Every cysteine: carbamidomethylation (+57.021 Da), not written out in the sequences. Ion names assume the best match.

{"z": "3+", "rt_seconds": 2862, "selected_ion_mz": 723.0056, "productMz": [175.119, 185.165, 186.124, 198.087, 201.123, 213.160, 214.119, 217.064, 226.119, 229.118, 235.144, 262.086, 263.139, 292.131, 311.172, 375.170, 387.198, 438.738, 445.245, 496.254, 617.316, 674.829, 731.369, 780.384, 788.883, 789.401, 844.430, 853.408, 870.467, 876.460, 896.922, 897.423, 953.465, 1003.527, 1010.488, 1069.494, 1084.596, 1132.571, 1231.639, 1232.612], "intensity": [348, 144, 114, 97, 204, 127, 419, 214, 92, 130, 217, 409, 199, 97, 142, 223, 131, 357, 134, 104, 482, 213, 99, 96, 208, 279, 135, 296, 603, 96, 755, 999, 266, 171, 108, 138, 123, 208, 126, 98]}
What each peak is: 175.119 y1, 198.087 b2-CH4SO, 201.123 int(LS), 229.118 int(EV), 235.144 int(YV-CO), 262.086 b2, 263.139 int(YV), 311.172 b3-CH4SO, 375.170 b3, 387.198 y3, 438.738 y7 2+, 496.254 y8 2+, 617.316 y10 2+, 674.829 y11 2+, 788.883 y13 2+, 853.408 y14 2+, 896.922 y15 2+, 897.423 y15 2+ isotope, 953.465 y16 2+, 1010.488 y17 2+
Proposed peptides:
1. M[+15.9949]NLSEEVDLEDYVARPDR (99%)
PTMs: oxidation on M1
Formula: C90H143N25O35S
Precursor mass error: +2.3 ppm
Explained intensity: 63%
Bonds covered: 11 of 17
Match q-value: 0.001
Observed mass: 2165.995 Da
Order not fixed by the main ion series: E6-V7, L9-E10, Y12-R15, P16-D17

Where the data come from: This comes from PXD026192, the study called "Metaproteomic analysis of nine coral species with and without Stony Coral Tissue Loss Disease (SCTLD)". The sample: organism: Meandrina meandrites; material: coral nubbin (tissue with skeleton). Proteins were subjected to digestion with trypsin. Data were collected on Orbitrap Fusion Lumos.